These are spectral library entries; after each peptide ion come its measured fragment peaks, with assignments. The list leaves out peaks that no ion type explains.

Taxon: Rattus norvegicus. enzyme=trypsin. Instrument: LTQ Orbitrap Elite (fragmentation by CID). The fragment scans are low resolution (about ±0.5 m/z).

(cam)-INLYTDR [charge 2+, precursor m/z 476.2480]
285.2 / 24 b2+,
391.2 / 16 y3+,
398.2 / 22 b3+,
467.1 / 100 p-H2O++,
554.3 / 40 y4+,
667.3 / 42 y5+,
781.4 / 11 y6+
Match confidence: 85%